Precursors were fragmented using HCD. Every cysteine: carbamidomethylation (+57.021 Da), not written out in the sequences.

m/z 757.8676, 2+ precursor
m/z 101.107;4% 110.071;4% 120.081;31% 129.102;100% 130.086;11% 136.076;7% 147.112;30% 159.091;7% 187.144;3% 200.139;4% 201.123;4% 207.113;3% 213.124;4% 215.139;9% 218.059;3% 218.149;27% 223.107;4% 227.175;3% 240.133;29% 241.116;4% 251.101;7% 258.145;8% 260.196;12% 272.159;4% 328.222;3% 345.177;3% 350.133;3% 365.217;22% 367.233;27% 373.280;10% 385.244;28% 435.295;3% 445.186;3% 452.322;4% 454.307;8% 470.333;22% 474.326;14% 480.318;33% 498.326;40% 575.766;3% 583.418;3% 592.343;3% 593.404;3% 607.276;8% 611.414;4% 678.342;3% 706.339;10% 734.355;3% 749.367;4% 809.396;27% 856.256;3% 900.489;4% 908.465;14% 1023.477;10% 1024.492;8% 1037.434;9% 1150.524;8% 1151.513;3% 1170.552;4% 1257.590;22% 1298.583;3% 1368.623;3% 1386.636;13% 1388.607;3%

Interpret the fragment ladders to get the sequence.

Precursor m/z = 757.8676, charge = 2+, neutral mass = 1513.721 Da.

Reading from the C-terminal end, the y series starts at water plus a proton (19.018):
y1 147.112: +128.094 = K
y2 218.149: +71.037 = A
y3 365.217: +147.068 = F
y5 592.343: +227.126 = possibly A + R, or L/I + N, or Q + V
y7 809.396: +217.053 = possibly C(+57.02) + G
y8 908.465: +99.069 = V
y10 1170.552: +262.087 = possibly D + F, or M + M
y11 1257.590: +87.038 = S
y12 1386.636: +129.046 = E
Between the last y ion and the whole peptide (MH+): 128.09 = K

b series, N-terminal end first, starting from the mass of a proton (1.007):
b2 258.145: +257.138 = possibly E + K, or R + T
b3 345.177: +87.032 = S
b5 607.276: +262.099 = possibly D + F, or M + M
b6 706.339: +99.063 = V
b ion 1037.434: +331.095 = an unassigned stretch
b ion 1150.524: +113.090 = L/I
b ion 1368.623: +218.099 = possibly A + F
The gap from the last b ion to the whole peptide (MH+, less water) is 128.09, which corresponds to K

Joining the ladders at b 1037.434 and y 592.343: 114.04 = N

Together the steps give KES(262.099 Da)V(217.053 Da)NLFAK, with each open stretch written as its mass. Each L may be isoleucine.

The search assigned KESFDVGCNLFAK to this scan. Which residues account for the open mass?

The gap of 262.099 is FD, calculated 262.095.
The gap of 217.053 is GC(+57.02), calculated 217.052.
The peptide's calculated mass is 1513.724 Da.

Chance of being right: 99%
Matched peaks: 147.112 y(1); 218.149 y(2); 365.217 y(3); 592.343 y(5); 809.396 y(7); 908.465 y(8); 1170.552 y(10); 1257.590 y(11); 1386.636 y(12); 258.145 b(2); 345.177 b(3); 607.276 b(5); 706.339 b(6); 1037.434 b(9); 1150.524 b(10); 575.766 b(10)²⁺; 1368.623 b(12); 129.102 y(1)-H2O; 130.086 y(1)-NH3; 200.139 y(2)-H2O; 201.123 y(2)-NH3; 240.133 b(2)-H2O; 241.116 b(2)-NH3; 101.107 a(1); 678.342 a(6); 218.059 int(GC); 350.133 int(SFD); 445.186 int(GCNL); 120.081 immonium F